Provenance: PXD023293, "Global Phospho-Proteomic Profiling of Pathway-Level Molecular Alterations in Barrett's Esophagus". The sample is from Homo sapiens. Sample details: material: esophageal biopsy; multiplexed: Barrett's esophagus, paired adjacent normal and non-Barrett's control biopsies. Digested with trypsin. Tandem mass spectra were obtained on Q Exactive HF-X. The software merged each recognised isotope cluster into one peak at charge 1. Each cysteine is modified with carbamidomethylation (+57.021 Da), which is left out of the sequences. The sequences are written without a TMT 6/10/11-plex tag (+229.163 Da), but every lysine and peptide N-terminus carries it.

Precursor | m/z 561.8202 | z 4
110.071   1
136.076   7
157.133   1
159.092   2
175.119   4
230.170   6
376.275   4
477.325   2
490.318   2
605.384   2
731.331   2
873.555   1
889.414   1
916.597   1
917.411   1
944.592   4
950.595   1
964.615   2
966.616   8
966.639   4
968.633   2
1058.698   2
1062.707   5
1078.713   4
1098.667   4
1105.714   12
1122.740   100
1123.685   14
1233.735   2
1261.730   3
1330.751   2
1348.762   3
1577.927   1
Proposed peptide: KTGQAPGYSYTAANK
Probability correct: 0.90
Modified residues: only the fixed ones | Chemical formula: C92[13C]12H165N22[15N]3O29 | Mass error: -0.1 ppm | Bond coverage: 7 of 14 | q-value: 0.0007 | Source protein: Cytochrome c (CYCS, P99999) | Location: 40-54 | Measured neutral mass: 2243.252 Da | Stretches of unproven order: K1-Q4, P6-G7, Y10-A13
Ions assigned:
110.071   1 (?)
136.076   7 (imm Y)
157.133   1 (?)
159.092   2 (?)
175.119   4 (?)
230.170   6 (tag ion)
376.275   4 (y1)
477.325   2 (?)
490.318   2 (y2)
605.384   2 (?)
731.331   2 (?)
873.555   1 (b4)
889.414   1 (?)
916.597   1 (a5)
917.411   1 (?)
944.592   4 (b5)
950.595   1 (?)
964.615   2 (?)
966.616   8 (?)
966.639   4 (?)
968.633   2 (?)
1058.698   2 (?)
1062.707   5 (?)
1078.713   4 (?)
1098.667   4 (b7)
1105.714   12 (?)
1122.740   100 (?)
1123.685   14 (?)
1233.735   2 (a8)
1261.730   3 (b8)
1330.751   2 (b9-H2O)
1348.762   3 (b9)
1577.927   1 (?)